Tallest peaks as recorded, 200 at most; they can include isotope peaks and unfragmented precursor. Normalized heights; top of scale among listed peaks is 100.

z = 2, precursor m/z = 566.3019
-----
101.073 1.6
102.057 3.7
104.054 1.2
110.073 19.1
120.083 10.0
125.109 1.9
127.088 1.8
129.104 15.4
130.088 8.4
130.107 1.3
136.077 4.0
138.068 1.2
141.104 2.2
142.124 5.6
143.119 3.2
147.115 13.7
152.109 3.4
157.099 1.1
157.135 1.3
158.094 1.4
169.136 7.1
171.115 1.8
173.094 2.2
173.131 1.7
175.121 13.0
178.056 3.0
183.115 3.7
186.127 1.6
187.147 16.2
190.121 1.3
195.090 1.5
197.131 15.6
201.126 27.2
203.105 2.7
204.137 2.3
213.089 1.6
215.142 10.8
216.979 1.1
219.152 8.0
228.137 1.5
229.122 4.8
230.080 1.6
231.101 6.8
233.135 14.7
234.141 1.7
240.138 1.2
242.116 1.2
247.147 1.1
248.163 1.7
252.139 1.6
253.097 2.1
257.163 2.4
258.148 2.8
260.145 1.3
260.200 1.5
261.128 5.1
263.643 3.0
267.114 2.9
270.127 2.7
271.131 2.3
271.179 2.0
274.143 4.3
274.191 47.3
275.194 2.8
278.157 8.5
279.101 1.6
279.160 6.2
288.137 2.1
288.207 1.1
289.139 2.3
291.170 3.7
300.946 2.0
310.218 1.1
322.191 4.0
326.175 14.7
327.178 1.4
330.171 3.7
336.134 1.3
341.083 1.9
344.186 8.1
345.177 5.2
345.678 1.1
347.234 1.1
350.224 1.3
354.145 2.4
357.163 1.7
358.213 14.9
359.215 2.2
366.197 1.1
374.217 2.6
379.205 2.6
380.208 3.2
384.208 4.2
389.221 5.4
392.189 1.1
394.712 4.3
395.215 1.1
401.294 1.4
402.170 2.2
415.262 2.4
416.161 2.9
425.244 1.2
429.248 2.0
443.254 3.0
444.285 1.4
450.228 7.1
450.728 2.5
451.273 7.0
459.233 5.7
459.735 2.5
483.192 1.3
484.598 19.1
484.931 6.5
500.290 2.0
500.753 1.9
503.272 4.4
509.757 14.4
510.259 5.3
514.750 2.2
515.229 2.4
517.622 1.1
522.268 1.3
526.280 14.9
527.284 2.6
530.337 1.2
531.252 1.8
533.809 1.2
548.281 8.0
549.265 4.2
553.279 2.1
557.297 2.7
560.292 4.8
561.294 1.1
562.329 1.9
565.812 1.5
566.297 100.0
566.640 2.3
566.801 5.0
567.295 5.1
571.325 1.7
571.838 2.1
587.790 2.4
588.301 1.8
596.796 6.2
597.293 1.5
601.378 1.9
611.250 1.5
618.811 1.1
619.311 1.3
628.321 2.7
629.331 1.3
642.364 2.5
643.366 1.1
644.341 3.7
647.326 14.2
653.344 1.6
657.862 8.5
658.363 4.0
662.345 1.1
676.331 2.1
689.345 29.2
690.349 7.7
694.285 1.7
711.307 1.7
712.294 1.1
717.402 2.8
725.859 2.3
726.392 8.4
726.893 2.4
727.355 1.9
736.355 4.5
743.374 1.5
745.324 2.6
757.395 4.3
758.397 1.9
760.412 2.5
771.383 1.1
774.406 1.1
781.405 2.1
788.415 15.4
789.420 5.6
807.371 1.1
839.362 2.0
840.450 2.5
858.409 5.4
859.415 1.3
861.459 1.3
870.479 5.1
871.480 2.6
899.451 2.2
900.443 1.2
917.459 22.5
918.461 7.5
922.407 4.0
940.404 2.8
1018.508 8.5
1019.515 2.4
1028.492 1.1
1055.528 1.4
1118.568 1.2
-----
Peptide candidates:
#1 LTEVYHDVR (confidence 99%)
Molecular formula: C50H78N14O16
Theoretical neutral mass: 1130.5720 Da
Explained intensity: 53%
Observed mass: 1130.589 Da
Termini: one end was not made by the enzyme
Residues the ladder does not order: none
Annotated peaks: 175.121 (y1); 274.191 (y2); 389.221 (y3); 526.280 (y4); 263.643 (y4^2); 689.345 (y5); 345.177 (y5^2); 788.415 (y6); 394.712 (y6^2); 917.459 (y7); 459.233 (y7^2); 1018.508 (y8); 509.757 (y8^2); 215.142 (b2); 344.186 (b3); 443.254 (b4); 858.409 (b7); 158.094 (y1-17); 257.163 (y2-17); 771.383 (y6-17); 899.451 (y7-18); 450.228 (y7-18^2); 500.753 (y8-18^2); 197.131 (b2-18); 326.175 (b3-18); 425.244 (b4-18); 187.147 (a2); 415.262 (a4); 557.297 (prec-18^2); 566.297 (prec^2); 201.126 (internal-EV-28); 203.105 (internal-TE-28); 213.089 (internal-TE-18); 229.122 (internal-EV); 231.101 (internal-TE); 253.097 (internal-HD); 330.171 (internal-TEV); 392.189 (internal-EVY); 416.161 (internal-YHD); 515.229 (internal-VYHD); 102.057 (Imm-E); 110.073 (Imm-H); 136.077 (Imm-Y); 275.194 (y2 13C); 327.178 (b3-18 13C); 345.678 (y5^2 13C); 395.215 (y6^2 13C); 450.728 (y7-18^2 13C); 459.735 (y7^2 13C); 510.259 (y8^2 13C); 527.284 (y4 13C); 566.801 (prec^2 13C); 690.349 (y5 13C); 789.420 (y6 13C); 859.415 (b7 13C); 918.461 (y7 13C); 1019.515 (y8 13C)

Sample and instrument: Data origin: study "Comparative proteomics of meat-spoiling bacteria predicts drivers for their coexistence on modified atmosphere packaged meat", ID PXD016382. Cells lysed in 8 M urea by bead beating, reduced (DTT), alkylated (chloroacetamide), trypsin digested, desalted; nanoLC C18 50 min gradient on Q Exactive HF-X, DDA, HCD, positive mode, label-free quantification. Conditions of this sample: material: bacterial cells; medium: meat simulation medium; time: exponential growth phase. Protein digestion was performed with trypsin. These are HCD spectra acquired on Q Exactive HF-X.